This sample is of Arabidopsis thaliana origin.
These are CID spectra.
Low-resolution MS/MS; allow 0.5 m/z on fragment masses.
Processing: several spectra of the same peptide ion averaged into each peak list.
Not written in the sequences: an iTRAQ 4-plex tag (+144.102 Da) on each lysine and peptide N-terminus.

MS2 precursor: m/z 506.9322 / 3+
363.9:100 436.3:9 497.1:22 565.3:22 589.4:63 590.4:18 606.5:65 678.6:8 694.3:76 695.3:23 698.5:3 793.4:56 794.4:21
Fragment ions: y3 436.3, y4 565.3, y5 694.3, y6 793.4, y10++ 606.5, b4 589.4, b5++ 363.9, a5 698.5, b4 isotope 590.4, y5 isotope 695.3, y6 isotope 794.4
Potential peptides:
  YPALHVEENFR (99%)
Modified residues: only the fixed ones
Formula: C67[13C]3H103N18[15N]O19
Calculated mass: 1517.7749 Da
Backbone bonds with an ion: 6 of 10
Residues the ladder does not order: P2-L4, N9-R11